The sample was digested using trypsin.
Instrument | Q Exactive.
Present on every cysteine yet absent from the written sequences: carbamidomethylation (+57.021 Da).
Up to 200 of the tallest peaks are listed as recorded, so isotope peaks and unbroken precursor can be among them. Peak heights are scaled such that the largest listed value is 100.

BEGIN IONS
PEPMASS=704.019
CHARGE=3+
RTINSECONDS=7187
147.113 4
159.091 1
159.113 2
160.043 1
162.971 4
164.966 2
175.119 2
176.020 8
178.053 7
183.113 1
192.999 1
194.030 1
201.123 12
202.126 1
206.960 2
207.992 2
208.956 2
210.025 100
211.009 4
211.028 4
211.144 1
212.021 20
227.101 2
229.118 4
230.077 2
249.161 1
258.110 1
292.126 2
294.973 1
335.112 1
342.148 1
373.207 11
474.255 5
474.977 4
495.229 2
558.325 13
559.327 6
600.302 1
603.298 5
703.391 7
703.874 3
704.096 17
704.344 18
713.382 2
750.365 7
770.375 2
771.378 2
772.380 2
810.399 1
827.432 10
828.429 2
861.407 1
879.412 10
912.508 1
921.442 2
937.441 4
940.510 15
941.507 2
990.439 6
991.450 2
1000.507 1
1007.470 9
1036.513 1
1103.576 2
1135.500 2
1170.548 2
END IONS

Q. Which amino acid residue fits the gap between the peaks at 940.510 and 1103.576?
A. The separation is 163.066, consistent with tyrosine (Y) at residue mass 163.063.

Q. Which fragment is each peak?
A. {"147.113": "y1", "229.118": "y4-NH3 2+", "373.207": "y3", "474.255": "y4", "495.229": "y8-H2O 2+", "603.298": "y5", "713.382": "b6", "750.365": "y6", "810.399": "b7-NH3", "827.432": "b7", "828.429": "b7 isotope", "861.407": "y7-H2O", "879.412": "y7", "940.510": "b8", "941.507": "b8 isotope", "990.439": "y8-NH3", "991.450": "y8-NH3 isotope", "1007.470": "y8", "1103.576": "b9"}

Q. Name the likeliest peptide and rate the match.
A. KLEQVDNLYQEFETPEK - very high

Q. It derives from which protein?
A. Nucleolar protein 58 (nop5, Q9VM69), residues 21 to 37 (not unique: other genes encoding it, 1).

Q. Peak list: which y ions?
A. y1, y3, y4, y5, y6, y7 and y8.

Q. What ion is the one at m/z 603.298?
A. m/z 603.298 is assigned as y5, that is, the last 5 residues (ETPEK), charge 1+.

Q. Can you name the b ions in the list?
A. b6, b7, b8 and b9.